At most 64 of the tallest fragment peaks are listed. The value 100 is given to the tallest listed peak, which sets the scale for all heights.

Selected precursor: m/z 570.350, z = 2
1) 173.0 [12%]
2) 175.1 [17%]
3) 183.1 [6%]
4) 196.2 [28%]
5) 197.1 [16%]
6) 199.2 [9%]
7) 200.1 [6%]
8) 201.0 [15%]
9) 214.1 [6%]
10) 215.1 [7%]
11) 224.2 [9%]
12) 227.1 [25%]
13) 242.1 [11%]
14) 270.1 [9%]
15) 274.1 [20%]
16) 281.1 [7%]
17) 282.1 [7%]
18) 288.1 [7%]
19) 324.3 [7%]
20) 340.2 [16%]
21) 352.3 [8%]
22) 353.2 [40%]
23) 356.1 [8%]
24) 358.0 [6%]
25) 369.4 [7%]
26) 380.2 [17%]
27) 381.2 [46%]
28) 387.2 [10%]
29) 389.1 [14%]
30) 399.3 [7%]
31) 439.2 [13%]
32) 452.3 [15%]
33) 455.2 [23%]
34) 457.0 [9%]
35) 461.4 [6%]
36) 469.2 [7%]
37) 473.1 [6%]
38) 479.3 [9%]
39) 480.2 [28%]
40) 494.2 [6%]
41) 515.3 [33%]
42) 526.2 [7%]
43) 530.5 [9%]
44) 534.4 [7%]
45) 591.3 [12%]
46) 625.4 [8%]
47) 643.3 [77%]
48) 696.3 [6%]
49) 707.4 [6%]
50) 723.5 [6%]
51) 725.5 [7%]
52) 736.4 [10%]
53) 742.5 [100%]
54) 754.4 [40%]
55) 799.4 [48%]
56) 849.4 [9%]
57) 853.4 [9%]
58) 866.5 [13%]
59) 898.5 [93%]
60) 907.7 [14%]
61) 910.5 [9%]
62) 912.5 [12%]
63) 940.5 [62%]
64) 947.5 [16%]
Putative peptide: QIGVVQQLVR (confident, 99%)
Molecular formula: C50H90N16O14; Theoretical neutral mass: 1138.6822 Da; Explained intensity: 49%; Bonds covered: 7 of 9; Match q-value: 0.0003; Taxon: Leishmania donovani; Measured neutral mass: 1138.685 Da; Order not shown by the fragments: Q1-I2, G3-V4
Annotated peaks:
mz,ion
175.1,y1
214.1,a2
224.2,b2-H2O
242.1,b2
274.1,y2
281.1,b3-H2O
369.4,y3-H2O
380.2,b4-H2O
381.2,b4-NH3
387.2,y3
469.2,a5
479.3,b5-H2O
480.2,b5-NH3
515.3,y4
625.4,b6
643.3,y5
736.4,b7-NH3
742.5,y6
849.4,b8-NH3
866.5,b8
898.5,y8
947.5,b9-H2O

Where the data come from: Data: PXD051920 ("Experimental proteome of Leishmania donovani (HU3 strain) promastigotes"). organism=Leishmania donovani. Sample details: strain: HU3; material: promastigote cells; time: mid-logarithmic growth phase; medium: RPMI with 10% fetal bovine serum and hemin. Protein cleavage by trypsin. For these measurements the instrument was LTQ Orbitrap Velos. Fragment m/z values are accurate only to about 0.5.